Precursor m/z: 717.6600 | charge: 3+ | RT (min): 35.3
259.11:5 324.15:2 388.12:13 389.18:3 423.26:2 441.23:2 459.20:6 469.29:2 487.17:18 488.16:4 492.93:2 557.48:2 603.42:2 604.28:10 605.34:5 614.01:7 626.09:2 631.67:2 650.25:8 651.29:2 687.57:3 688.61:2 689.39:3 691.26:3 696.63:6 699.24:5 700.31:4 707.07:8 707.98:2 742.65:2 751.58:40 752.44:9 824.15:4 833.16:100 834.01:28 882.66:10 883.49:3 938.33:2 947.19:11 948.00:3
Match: (pyro)-QM(ox)EVYAGFLEYTDHHVGR (prob. 99%)
Modified residues: cyclisation to pyroglutamate on the N-terminus and oxidation on M2 | Molecular formula: C96H135N25O30S | Monoisotopic mass: 2149.9527 Da | Bonds covered: 7 of 17 | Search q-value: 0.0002 | From protein: Arylsulfatase AtsD (atsD, A0A2I7W4C5) | Location: 311-328 | Organism: Mycobacterium tuberculosis | Neutral mass: 2149.958 Da | Stretches of unproven order: Q1-M2, A6-G7, E10-R18
Marked peaks: y_9²⁺ 557.48, y_10²⁺ 614.01, y_11²⁺ 687.57, y_13²⁺ 751.58, y_14²⁺ 833.16, y_15²⁺ 882.66, y_16²⁺ 947.19, b_2 259.11, b_3 388.12, b_4 487.17, b_5 650.25, a_4 459.20, b_3+i 389.18, b_4+i 488.16, b_5+i 651.29

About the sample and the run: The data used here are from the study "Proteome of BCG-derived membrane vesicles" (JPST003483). The sample analysed here came from Mycobacterium tuberculosis variant bovis BCG. The sample: strain: BCG; material: membrane vesicles; extract: SDS-PAGE in-gel tryptic digest. Protease used: trypsin. Run on LTQ Orbitrap Velos Pro. The fragment scans are low resolution (about ±0.5 m/z).